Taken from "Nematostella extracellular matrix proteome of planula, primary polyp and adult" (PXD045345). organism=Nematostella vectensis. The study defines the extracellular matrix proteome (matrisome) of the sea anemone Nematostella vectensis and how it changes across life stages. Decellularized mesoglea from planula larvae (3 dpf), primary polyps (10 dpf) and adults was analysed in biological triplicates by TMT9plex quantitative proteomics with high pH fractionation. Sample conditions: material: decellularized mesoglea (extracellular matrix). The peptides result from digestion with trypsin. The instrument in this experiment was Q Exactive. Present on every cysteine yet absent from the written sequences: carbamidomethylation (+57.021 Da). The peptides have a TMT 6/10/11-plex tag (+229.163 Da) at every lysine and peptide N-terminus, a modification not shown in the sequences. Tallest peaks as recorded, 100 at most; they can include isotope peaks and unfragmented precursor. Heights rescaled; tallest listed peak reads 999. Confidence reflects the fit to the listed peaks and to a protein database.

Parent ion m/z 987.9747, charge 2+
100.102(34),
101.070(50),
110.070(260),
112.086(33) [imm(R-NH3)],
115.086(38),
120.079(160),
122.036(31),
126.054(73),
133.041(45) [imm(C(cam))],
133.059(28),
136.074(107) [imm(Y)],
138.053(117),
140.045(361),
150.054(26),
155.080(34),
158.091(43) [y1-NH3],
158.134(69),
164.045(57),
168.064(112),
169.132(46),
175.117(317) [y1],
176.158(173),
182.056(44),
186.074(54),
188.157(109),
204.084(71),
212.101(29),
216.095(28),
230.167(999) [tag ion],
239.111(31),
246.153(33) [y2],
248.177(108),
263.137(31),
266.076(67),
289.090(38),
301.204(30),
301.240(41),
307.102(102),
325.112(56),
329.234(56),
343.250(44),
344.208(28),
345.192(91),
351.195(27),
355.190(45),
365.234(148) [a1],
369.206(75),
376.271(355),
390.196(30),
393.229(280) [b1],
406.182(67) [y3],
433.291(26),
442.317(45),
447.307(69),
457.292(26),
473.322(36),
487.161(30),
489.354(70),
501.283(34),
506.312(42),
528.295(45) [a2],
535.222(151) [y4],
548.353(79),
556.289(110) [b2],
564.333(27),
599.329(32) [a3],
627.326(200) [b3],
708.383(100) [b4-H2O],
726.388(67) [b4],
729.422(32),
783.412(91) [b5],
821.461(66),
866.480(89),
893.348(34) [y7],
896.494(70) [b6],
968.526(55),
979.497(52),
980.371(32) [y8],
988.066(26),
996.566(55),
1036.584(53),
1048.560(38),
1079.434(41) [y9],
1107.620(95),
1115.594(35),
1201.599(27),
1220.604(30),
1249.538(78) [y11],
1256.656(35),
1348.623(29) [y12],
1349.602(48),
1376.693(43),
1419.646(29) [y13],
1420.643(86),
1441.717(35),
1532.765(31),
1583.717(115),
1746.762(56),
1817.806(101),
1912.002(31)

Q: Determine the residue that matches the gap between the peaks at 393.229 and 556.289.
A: The two peaks differ by 163.060; this matches tyrosine (Y), residue mass 163.063.

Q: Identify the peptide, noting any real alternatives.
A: YYAVGLVSWGDECAR
Assignment confidence: secure, 99%

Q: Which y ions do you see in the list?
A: y1, y2, y3, y4, y7, y8, y9, y11, y12 and y13.